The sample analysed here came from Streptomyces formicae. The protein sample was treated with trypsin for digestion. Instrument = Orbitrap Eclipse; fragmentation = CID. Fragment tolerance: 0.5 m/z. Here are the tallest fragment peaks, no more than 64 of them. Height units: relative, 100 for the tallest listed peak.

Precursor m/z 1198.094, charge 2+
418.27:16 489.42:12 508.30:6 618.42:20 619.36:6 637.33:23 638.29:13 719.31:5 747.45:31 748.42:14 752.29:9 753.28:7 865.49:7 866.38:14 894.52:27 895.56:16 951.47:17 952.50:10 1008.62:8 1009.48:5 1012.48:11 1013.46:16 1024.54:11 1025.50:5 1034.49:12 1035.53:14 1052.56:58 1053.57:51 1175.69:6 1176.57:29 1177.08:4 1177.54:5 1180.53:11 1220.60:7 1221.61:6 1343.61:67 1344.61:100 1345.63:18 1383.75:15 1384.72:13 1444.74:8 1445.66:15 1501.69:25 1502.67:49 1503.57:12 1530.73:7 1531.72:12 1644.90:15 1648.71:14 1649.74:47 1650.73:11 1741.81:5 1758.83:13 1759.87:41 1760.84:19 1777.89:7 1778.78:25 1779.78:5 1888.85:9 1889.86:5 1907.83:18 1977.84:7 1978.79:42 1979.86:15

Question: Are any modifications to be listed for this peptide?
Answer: Yes. To be listed: a TMTpro tag on the N-terminus.

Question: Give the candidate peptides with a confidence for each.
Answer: [TMTpro]-LAEEFGTPAYFIDEADFR - 99%

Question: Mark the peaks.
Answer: 508.30 y4, 637.33 y5, 752.29 y6, 865.49 y7, 1012.48 y8, 1175.69 y9, 1343.61 y11, 1444.74 y12, 1501.69 y13, 1648.71 y14, 1777.89 y15, 1977.84 y17, 418.27 b1, 489.42 b2, 618.42 b3, 747.45 b4, 894.52 b5, 951.47 b6, 1052.56 b7, 1220.60 b9, 1383.75 b10, 1530.73 b11, 1758.83 b13, 1888.85 y16-18, 1034.49 b7-18, 1035.53 b7-17, 1741.81 b13-17, 719.31 a4, 1024.54 a7, 638.29 y5 isotope, 748.42 b4 isotope, 895.56 b5 isotope, 952.50 b6 isotope, 1221.61 b9 isotope, 1384.72 b10 isotope

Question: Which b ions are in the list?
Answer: b1, b2, b3, b4, b5, b6, b7, b9, b10, b11 and b13.

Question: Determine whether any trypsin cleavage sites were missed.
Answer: Missed cleavages: none.

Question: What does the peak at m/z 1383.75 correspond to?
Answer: mz=1383.75; ion=b10; description=the first 10 residues (LAEEFGTPAY), charge 1+

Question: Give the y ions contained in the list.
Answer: y4, y5, y6, y7, y8, y9, y11, y12, y13, y14, y15 and y17.